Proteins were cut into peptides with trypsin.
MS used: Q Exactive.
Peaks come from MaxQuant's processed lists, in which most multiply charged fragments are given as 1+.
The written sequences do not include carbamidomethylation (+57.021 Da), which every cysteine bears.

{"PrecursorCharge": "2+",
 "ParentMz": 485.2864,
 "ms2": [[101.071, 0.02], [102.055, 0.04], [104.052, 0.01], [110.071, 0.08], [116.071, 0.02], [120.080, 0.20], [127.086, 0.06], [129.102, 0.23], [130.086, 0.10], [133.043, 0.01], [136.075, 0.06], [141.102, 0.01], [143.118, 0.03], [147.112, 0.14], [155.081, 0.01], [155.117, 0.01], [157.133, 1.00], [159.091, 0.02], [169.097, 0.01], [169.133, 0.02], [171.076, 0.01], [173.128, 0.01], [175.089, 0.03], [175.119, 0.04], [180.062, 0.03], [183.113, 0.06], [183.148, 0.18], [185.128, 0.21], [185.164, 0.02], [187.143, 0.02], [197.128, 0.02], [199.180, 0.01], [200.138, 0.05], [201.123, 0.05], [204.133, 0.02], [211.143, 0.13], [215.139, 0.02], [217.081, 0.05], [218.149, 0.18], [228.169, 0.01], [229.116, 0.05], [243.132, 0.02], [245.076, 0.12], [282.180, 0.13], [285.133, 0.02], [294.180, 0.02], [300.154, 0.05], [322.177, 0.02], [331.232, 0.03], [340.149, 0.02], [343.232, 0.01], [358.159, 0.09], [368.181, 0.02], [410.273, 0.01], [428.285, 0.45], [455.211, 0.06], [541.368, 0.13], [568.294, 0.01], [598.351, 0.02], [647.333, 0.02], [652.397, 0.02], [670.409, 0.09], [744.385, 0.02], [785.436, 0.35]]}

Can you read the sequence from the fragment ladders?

The precursor appears at m/z 485.2864 with charge 2+; its neutral mass is 968.558 Da.

In the y series, reading runs from the C-terminus and begins at water plus a proton (19.018):
y1 147.112: +128.094 = K
y2 218.149: +71.037 = A
y3 331.232: +113.083 = L/I
y4 428.285: +97.053 = P
y5 541.368: +113.083 = L/I
y6 670.409: +129.041 = E
y7 785.436: +115.027 = D
Remainder from the last y ion to MH+: 184.13 = a gap that may be A + L/I (this step gives no order)

b ladder from the N-terminus, baseline proton = 1.007:
b2 185.128: +184.121 = a gap that may be A + L/I (this step gives no order)
b3 300.154: +115.026 = D

Putting the steps together: <gap 184.121>DELPLAK. This is not a full sequence. L is written for L/I.

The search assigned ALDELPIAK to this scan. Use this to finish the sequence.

184.121 Da is AL, whose residues add up to 184.121.
Its calculated mass is 968.554 Da, and the precursor gives 968.558.

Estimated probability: 99%
Peak annotations:
m/z 102.055: imm E
m/z 129.102: y1-H2O
m/z 130.086: y1-NH3
m/z 147.112: y1
m/z 157.133: a2
m/z 183.148: int. LP-CO
m/z 185.128: b2
m/z 200.138: y2-H2O
m/z 201.123: y2-NH3
m/z 211.143: int. LP
m/z 215.139: int. EL-CO
m/z 217.081: int. DE-CO
m/z 218.149: y2
m/z 229.116: int. LD
m/z 243.132: int. EL
m/z 245.076: int. DE
m/z 282.180: int. PIA
m/z 300.154: b3
m/z 331.232: y3
m/z 340.149: int. LDE-H2O
m/z 358.159: int. LDE
m/z 410.273: y4-H2O
m/z 428.285: y4
m/z 455.211: int. DELP
m/z 541.368: y5
m/z 652.397: y6-H2O
m/z 670.409: y6
m/z 785.436: y7